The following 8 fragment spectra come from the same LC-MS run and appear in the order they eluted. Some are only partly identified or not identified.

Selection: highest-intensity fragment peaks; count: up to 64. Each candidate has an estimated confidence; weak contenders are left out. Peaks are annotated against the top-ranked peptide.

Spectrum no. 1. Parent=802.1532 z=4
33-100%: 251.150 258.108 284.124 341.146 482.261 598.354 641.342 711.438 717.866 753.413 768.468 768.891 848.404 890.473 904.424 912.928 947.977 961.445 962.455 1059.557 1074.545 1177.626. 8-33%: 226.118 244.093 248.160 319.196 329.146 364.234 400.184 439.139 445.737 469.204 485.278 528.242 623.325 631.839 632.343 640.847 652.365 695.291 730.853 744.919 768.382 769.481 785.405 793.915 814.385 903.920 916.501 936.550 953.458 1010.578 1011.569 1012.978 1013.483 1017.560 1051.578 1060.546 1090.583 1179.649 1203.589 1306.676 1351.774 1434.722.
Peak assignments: y2 (248.160) | y3 (319.196) | y4 (482.261) | y6 (652.365) | y7 (753.413) | y8 (890.473) | y8++ (445.737) | y10 (1090.583) | y11 (1177.626) | y12 (1306.676) | y14 (1434.722) | y14++ (717.866) | y15++ (768.382) | y16++ (848.404) | y17++ (912.928) | y18++ (962.455) | y19++ (1012.978) | b4 (485.278) | b5 (598.354) | b6 (711.438) | b7 (768.468) | b9 (936.550) | b10 (1051.578) | b11 (1179.649) | b12++ (640.847) | y17-H2O++ (903.920) | y17-NH3++ (904.424) | y18-H2O++ (953.458) | b12-H2O++ (631.839) | b12-NH3++ (632.343) | GPA internal (226.118) | DQ internal (244.093) | IH internal (251.150) | QE internal (258.108) | PAD internal (284.124) | GPAD internal (341.146) | y19++ isotope (1013.483)
Leading candidate: KVQELLGPADQTVEC(cam)TGAESSIHTGIYATK at M+2 [0.99]
Calculated mass: 3202.5816 Da | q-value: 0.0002 | Organism: Nematostella vectensis | Order not fixed by the main ion series: K1-E4, P8-A9, G17-A18, S21-I22, G25-I26, T29-K30

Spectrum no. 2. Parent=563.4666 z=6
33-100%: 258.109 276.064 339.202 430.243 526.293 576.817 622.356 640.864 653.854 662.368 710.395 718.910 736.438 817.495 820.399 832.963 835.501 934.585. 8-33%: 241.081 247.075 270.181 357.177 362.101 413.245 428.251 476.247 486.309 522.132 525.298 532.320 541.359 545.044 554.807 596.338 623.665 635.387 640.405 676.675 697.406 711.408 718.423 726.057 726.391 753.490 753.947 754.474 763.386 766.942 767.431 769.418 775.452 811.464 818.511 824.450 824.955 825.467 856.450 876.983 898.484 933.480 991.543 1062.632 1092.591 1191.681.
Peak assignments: none made
Leading candidate: unknown

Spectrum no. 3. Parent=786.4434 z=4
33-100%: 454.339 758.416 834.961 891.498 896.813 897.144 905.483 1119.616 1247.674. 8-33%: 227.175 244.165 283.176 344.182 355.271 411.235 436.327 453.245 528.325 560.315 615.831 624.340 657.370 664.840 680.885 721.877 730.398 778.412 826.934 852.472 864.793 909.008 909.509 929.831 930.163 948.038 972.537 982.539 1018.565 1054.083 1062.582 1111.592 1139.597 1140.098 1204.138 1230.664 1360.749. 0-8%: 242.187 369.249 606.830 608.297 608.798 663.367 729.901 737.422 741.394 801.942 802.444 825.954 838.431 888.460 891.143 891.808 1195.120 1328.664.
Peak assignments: y2 (244.165) | y4 (528.325) | y5 (657.370) | y6 (758.416) | y7 (905.483) | y7++ (453.245) | y8 (1018.565) | y9 (1119.616) | y9++ (560.315) | y10 (1247.674) | y10++ (624.340) | y11 (1360.749) | y11++ (680.885) | y12++ (737.422) | y13++ (801.942) | y14++ (852.472) | y15++ (909.008) | y16++ (982.539) | y19++ (1139.597) | y21+++ (864.793) | y22+++ (897.144) | y23+++ (930.163) | y24++++ (729.901) | b2 (227.175) | b3 (355.271) | b4 (454.339) | b6++ (369.249) | y6-NH3 (741.394) | y7-NH3 (888.460) | y10-NH3++ (615.831) | y20-NH3++ (1195.120) | b4-H2O (436.327) | b14-NH3++ (826.934) | b18-H2O++ (1054.083) | LK internal (242.187) | LTE internal (344.182) | y13++ isotope (802.444) | y15++ isotope (909.509) | y19++ isotope (1140.098)
Leading candidate: LLKVPK(cm)QGPC(cam)FLTELIQTIFTEQRPK [0.70]; or something else [0.30]

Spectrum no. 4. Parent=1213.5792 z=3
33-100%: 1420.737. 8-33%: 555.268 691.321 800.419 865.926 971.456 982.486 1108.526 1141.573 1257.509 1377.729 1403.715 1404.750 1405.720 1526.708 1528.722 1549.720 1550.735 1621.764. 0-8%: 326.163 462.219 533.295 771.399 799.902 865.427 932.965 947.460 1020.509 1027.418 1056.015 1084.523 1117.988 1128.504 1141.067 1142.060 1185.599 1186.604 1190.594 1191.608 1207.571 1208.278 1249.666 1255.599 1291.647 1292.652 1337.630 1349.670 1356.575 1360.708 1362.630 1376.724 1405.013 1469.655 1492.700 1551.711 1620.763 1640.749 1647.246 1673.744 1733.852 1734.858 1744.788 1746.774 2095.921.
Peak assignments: y4 (462.219) | y8 (1027.418) | y10 (1257.509) | y11 (1356.575) | y12 (1469.655) | y14 (1673.744) | y15 (1744.788) | y18 (2095.921) | b4 (555.268) | b10 (1291.647) | b11 (1404.750) | b12++ (771.399) | b13++ (799.902) | b14++ (865.427) | b16++ (982.486) | b17++ (1056.015) | b18++ (1084.523) | b19++ (1141.067) | b20++ (1190.594) | b2-NH3 (326.163) | b14++ isotope (865.926) | b19++ isotope (1141.573) | b10 isotope (1292.652)
Leading candidate: WRPDLPLYSYLHGMYAFGLVETNC(cam)YQDAEK at M+2 [0.90]
Calculated mass: 3635.6854 Da | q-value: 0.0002 | Organism: Nematostella vectensis | Order not fixed by the main ion series: W1-D4, L5-Y10, E21-T22, N23-Q26, D27-K30

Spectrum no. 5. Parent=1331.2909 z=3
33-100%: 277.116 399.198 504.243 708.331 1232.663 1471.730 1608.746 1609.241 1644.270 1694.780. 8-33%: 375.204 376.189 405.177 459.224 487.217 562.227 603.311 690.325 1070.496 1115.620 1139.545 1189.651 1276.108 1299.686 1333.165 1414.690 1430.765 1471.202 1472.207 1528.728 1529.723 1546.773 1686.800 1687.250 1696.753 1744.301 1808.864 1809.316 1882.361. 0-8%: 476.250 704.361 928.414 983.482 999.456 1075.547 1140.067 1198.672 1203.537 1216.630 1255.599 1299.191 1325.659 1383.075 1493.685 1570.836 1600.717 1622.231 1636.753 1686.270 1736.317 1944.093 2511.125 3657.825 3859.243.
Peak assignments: y3 (399.198) | y6 (708.331) | y8 (928.414) | y9 (999.456) | y10 (1070.496) | y13 (1493.685) | y14 (1608.746) | y20++ (1139.545) | y22++ (1276.108) | y25++ (1471.202) | y26++ (1528.728) | y28++ (1644.270) | y29++ (1694.780) | y30++ (1744.301) | y31++ (1808.864) | y32++ (1882.361) | b3 (375.204) | b4 (504.243) | b5 (603.311) | b6 (704.361) | y6-H2O (690.325) | y29-NH3++ (1686.270) | b4-NH3 (487.217) | b14-NH3 (1696.753) | a4 (476.250) | FE internal (277.116) | FEV internal (376.189) | QFE internal (405.177) | PPDHD internal (562.227)
Leading candidate: VQFEVTAC(cam)DNYLC(cam)LEALSLRDYFLAAGYPPDHDK at M+1 [0.90]
Calculated mass: 3989.8604 Da | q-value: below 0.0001 | Organism: Nematostella vectensis | Order not fixed by the main ion series: V1-Q2, A7-C8, N10-L12, C13-L14, E15-R20, Y22-L24, G27-Y28, P29-D31, H32-K34

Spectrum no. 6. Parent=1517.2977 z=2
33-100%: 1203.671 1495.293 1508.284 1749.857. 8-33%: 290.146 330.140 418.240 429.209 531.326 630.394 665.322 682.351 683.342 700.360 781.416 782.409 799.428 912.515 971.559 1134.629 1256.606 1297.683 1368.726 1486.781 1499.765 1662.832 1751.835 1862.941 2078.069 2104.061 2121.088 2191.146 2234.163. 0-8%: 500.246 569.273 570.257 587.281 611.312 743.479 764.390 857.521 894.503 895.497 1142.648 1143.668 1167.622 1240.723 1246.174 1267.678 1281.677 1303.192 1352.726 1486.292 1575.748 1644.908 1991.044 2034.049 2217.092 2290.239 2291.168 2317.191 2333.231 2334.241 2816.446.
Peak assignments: y2 (290.146) | y3 (418.240) | y4 (531.326) | y5 (630.394) | y6 (743.479) | y7 (857.521) | y8 (971.559) | y9 (1134.629) | y10 (1297.683) | y11 (1368.726) | y19 (2334.241) | y19++ (1167.622) | y21++ (1267.678) | y22++ (1303.192) | y23++ (1352.726) | b3 (330.140) | b4 (429.209) | b5 (500.246) | b6 (587.281) | b7 (700.360) | b8 (799.428) | b9 (912.515) | b12 (1240.723) | y17-H2O (2104.061) | y19-NH3 (2317.191) | b6-H2O (569.273) | b6-NH3 (570.257) | b7-H2O (682.351) | b7-NH3 (683.342) | b8-H2O (781.416) | b8-NH3 (782.409) | b9-H2O (894.503) | b9-NH3 (895.497) | precursor-H2O++ (1508.284)
Leading candidate: SNQVASLVISKLS(fo)YM(ox)AYYNNLVLKDR [0.70]; or SNQVASLVISK(fo)LSYM(ox)AYYNNLVLKDR [0.10]; or something else [0.20]
Organism: Nematostella vectensis

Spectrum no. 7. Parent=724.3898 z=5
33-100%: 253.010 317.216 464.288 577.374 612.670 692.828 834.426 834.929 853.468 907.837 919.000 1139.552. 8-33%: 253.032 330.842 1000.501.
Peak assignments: y3 (317.216) | y4 (464.288) | y5 (577.374) | y7 (853.468) | y15+++ (612.670) | b10 (1139.552) | b15++ (834.426) | b15++ isotope (834.929)
Leading candidate: LPGYSPETFFKLTADLPELKTWDLEFLFGIK at M+2 [0.60]; or something else [0.40]

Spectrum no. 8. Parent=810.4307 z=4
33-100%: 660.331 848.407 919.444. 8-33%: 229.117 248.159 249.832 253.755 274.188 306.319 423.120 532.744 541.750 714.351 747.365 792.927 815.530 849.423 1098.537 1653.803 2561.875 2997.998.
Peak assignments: y2 (274.188) | y6 (660.331) | y7 (747.365) | y8 (848.407) | y9 (919.444) | y15++ (792.927) | b13++ (714.351) | b10-H2O++ (541.750) | DL internal (229.117)
Leading candidate: KWEGNPADTTLVDLLPLLQTIATSGVDDVR at M+1 [0.60]; or something else [0.40]

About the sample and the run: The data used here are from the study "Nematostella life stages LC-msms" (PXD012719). The sample originates from Nematostella vectensis. The study compares proteomes, especially toxin abundances, across life stages of the sea anemone Nematostella vectensis. Unfertilized eggs (4 replicates) were re-run separately from other stages to avoid carry-over of abundant adult toxins, and one adult female sample was re-run for comparability with the earlier dataset. Protease for the digest: trypsin. Mass spectrometer Q Exactive, fragmentation HCD.